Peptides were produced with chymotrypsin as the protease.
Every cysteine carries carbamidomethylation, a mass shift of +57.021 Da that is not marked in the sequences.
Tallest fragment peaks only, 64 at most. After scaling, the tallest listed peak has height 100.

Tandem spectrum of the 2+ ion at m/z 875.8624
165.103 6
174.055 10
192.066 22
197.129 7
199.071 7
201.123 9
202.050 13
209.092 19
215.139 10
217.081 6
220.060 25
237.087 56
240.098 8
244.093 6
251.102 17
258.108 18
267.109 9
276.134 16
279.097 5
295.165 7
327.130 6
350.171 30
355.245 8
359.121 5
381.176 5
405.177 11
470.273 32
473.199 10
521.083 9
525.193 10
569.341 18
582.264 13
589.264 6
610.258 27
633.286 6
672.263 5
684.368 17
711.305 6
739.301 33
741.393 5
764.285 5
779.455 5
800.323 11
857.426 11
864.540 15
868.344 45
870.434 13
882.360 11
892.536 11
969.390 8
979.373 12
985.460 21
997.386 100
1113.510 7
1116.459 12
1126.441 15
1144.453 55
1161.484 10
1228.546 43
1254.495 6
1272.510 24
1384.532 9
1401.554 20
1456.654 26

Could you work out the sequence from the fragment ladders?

From precursor m/z 875.8624 and charge 2+, the neutral mass comes to 1749.710 Da.

b series, read from the N-terminus, beginning at a proton (1.007):
b2 217.081: +216.074 = a gap, perhaps D + T, or E + S
b4 473.199: +256.118 = tentatively Q + Q
b5 610.258: +137.059 = H
b6 739.301: +129.043 = E
b7 868.344: +129.043 = E
b8 997.386: +129.042 = E
b9 1144.453: +147.067 = F
b10 1272.510: +128.057 = Q
b11 1401.554: +129.044 = E
Remaining mass between the last b ion and MH+ - H2O: 331.15 = a stretch that the mass alone does not identify

From these steps alone: (216.074 Da)(256.118 Da)HEEEFQE(331.15 Da).

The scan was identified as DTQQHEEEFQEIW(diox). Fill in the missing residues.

216.074: DT, 216.075 by calculation
256.118: QQ, 256.117 by calculation
331.15: IW(diox), 331.153 by calculation
Peptide mass: 1749.712 Da (calculated).

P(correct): 0.90
Labelled peaks:
b8	997.386
y1	237.087
b9	1144.453
b7	868.344
b6	739.301
y2	350.171
b5	610.258
b10	1272.510
b11	1401.554
internal QE	258.108
internal FQ	276.134
b9-H2O	1126.441
a5	582.264
a9	1116.459
b8-H2O	979.373
internal EFQ	405.177
internal HEEE	525.193
b4	473.199
internal HE	267.109
b11-NH3	1384.532
internal QE-H2O	240.098
a8	969.390
b2-H2O	199.071
a6	711.305
y4-H2O	589.264
b2	217.081
b3-H2O	327.130
b10-H2O	1254.495